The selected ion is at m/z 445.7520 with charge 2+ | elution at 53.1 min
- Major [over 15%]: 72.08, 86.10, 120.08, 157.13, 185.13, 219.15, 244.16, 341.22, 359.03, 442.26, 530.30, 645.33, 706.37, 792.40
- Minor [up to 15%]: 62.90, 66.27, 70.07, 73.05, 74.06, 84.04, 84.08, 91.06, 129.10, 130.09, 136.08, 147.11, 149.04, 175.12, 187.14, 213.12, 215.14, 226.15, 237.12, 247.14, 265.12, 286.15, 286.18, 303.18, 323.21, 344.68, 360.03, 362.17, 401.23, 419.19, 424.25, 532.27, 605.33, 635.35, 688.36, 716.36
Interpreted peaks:
mz,ion
70.07,immonium P
74.06,immonium T
84.08,immonium K-NH3
86.10,immonium L/I
129.10,y1-H2O
130.09,y1-NH3
136.08,immonium Y
147.11,y1
157.13,a2
185.13,b2
187.14,int. LT-CO
213.12,y4-NH3^2+
215.14,int. LT
226.15,y2-H2O
237.12,int. TY-CO
244.16,y2
265.12,int. TY
286.18,b3
323.21,y3-H2O
341.22,y3
344.68,y6-H2O^2+
362.17,int. YTP
401.23,y7-H2O^2+
424.25,y4-H2O
442.26,y4
532.27,b5-H2O
605.33,y5
688.36,y6-H2O
706.37,y6
Putative IDs:
  ALTYTPPK (0.99)
Molecular formula: C42H67N9O12
Monoisotopic mass: 889.4909 Da
Precursor mass error: -1.7 ppm
Intensity explained: 65%
Bond coverage: 6 of 7
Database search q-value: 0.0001
Precursor neutral mass: 889.489 Da
Residues whose order the peaks leave open: A1-L2

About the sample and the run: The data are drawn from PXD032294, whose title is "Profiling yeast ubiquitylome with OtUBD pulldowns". Sample species: Saccharomyces cerevisiae. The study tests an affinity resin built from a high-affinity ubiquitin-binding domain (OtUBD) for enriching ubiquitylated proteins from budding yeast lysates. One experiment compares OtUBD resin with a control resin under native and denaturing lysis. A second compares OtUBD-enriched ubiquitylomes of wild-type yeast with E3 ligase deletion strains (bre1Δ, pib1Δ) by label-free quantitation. Sample conditions: material: whole cell lysate, affinity pulldown eluate; medium: YPD; time: mid-exponential phase. The proteins had been digested by trypsin. MS instrument: Q Exactive.